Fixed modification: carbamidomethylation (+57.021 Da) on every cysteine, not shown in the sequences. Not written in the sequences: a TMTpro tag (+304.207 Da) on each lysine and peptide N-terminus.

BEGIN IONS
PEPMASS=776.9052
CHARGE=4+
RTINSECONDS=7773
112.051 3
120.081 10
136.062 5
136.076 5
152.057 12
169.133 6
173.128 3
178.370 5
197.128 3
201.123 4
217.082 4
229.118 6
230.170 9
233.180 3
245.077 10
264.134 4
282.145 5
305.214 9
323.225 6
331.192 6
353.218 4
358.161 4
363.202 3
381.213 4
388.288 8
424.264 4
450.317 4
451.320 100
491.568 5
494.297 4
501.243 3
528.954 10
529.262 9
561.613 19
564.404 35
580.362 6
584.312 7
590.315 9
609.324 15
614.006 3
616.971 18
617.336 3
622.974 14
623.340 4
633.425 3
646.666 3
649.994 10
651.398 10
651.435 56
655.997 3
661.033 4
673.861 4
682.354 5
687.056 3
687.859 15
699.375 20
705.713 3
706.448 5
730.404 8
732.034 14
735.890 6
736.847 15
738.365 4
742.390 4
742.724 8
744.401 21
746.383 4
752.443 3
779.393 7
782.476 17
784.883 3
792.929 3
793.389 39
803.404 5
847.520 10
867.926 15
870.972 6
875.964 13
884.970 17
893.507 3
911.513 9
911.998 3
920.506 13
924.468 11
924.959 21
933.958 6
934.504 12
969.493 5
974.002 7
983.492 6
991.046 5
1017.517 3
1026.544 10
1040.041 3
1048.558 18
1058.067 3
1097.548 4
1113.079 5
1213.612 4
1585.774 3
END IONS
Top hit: RMS(+79.97)LEGREELPPSVLDEMSLK
Match confidence: near certain, 99%
Close rivals: n/a
PTMs: phosphorylation on S3
Calculated mass: 3103.5944 Da
Explained intensity: 62%
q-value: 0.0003
Protein's organism: Mus musculus
Neutral mass: 3103.592 Da
Order not fixed by the main ion series: R1-E5, G6-E9, P12-S13
Explained peaks:
  451.32 y1+
  564.40 y2+
  651.44 y3+
  782.48 y4+
  911.51 y5+
  1026.54 y6+
  501.24 b5++
  736.85 b9++
  491.57 b9+++
  1585.77 b10+
  793.39 b10++
  529.26 b10+++
  561.61 b11+++
  933.96 b13++
  622.97 b13+++
  983.49 b14++
  656.00 b14+++
  1040.04 b15++
  1097.55 b16++
  732.03 b16+++
  633.43 y3-H2O+
  893.51 y5-H2O+
  331.19 b3-H3PO4++
  623.34 b8-H3PO4++
  687.86 b9-H3PO4++
  744.40 b10-H3PO4++
  784.88 b10-NH3++
  792.93 b11-H3PO4++
  884.97 b13-H3PO4++
  924.96 b13-H2O++
  934.50 b14-H3PO4++
  991.05 b15-H3PO4++
  1048.56 b16-H3PO4++
  1113.08 b17-H3PO4++
  173.13 internal SL-CO
  201.12 internal SL
  217.08 internal DE-CO
  229.12 internal LD
  245.08 internal DE
  264.13 internal PPS-H2O
  282.15 internal PPS
  358.16 internal LDE
  381.21 internal PPSV
  494.30 internal PPSVL
  609.32 internal PPSVLD
  305.21 cleaved tag

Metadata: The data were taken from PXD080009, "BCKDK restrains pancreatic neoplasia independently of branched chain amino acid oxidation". Sample origin: Mus musculus. Mouse pancreas tissue from a KRAS G12D PanIN model was analysed to study the role of BCKDK and BCKDH complex loss in pancreatic neoplasia. Phosphopeptides were enriched and quantified with TMT 16-plex labelling. Sample conditions: material: pancreas tissue; extract: phosphopeptide enrichment (Fe-NTA). enzyme=trypsin. The peptide ions were fragmented by HCD; the mass spectrometer was Orbitrap Fusion Lumos.